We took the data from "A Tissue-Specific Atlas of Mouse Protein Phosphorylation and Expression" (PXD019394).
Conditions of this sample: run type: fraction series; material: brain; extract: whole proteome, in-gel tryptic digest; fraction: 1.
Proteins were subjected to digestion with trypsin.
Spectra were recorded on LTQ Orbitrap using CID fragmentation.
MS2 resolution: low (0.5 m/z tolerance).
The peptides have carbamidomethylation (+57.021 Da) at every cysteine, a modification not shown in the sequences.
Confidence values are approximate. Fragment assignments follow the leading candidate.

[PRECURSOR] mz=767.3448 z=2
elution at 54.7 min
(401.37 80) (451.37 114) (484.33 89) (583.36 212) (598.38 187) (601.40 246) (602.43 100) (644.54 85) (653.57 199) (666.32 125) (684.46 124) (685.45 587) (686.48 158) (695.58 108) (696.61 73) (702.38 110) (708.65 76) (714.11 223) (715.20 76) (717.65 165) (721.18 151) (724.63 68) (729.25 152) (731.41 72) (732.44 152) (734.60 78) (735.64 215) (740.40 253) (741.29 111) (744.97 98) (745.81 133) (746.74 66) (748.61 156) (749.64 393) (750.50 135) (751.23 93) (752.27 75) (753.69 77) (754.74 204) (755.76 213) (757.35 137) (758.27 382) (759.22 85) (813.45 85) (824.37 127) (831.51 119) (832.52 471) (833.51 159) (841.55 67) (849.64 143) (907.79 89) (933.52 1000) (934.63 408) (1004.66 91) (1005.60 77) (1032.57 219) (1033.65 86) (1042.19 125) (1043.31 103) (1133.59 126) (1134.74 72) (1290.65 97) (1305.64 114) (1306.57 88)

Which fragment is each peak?
y(3) at 451.37, y(4) at 598.38, y(5) at 685.45, y(6) at 832.52, y(7) at 933.52, y(8) at 1032.57, y(9) at 1133.59, y(11) at 1305.64, y(11)++ at 653.57, b(4) at 401.37, b(6) at 601.40, b(7) at 702.38, b(8) at 849.64, b(5)-H2O at 484.33, b(6)-H2O at 583.36, b(7)-H2O at 684.46, b(8)-H2O at 831.51, parent-H2O++ at 758.27, b(6) 13C at 602.43, y(5) 13C at 686.48, y(6) 13C at 833.51, y(7) 13C at 934.63, y(8) 13C at 1033.65, y(9) 13C at 1134.74, y(11) 13C at 1306.57

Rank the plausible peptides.
VEGDTVTFSFEM(ox)R
Estimated confidence: secure

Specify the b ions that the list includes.
b4, b6, b7 and b8.